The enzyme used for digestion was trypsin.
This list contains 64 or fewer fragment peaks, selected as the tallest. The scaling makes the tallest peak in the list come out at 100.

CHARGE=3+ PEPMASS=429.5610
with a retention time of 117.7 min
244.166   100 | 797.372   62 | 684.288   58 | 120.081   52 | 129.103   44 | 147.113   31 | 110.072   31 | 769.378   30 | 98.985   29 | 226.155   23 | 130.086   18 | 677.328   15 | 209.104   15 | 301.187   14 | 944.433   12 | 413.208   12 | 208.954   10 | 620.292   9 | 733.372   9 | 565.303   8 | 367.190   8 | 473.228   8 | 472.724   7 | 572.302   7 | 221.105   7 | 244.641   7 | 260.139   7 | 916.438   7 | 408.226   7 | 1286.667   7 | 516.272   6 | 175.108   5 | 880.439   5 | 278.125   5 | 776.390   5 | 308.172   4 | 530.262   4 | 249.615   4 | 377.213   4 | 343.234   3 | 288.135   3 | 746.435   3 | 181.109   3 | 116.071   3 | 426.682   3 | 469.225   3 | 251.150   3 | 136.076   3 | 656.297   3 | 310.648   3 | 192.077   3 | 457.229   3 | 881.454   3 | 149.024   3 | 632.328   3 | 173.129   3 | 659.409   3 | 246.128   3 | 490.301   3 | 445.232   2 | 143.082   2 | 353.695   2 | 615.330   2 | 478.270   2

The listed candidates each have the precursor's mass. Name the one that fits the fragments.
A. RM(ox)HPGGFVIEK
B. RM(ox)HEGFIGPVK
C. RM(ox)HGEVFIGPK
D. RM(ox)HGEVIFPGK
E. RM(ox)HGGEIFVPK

The answer is RM(ox)HGGEIFVPK, option E.

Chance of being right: 0.99
Annotated peaks: Imm-H (110.07) | Imm-F (120.08) | y1-H2O (129.10) | y1-NH3 (130.09) | y1 (147.11) | b3^2 (221.11) | y2-H2O (226.16) | y2 (244.17) | b4^2 (249.62) | b5^2 (278.13) | y3 (343.23) | prec-CH4SO^3 (408.23) | a3 (413.21) | b8^2 (472.72) | b8^2+i (473.23) | y4 (490.30) | b6-CH4SO (620.29) | a6 (656.30) | b6 (684.29) | b7-CH4SO (733.37) | a7 (769.38) | b7 (797.37) | b8-CH4SO (880.44) | b8 (944.43) | prec (1286.67)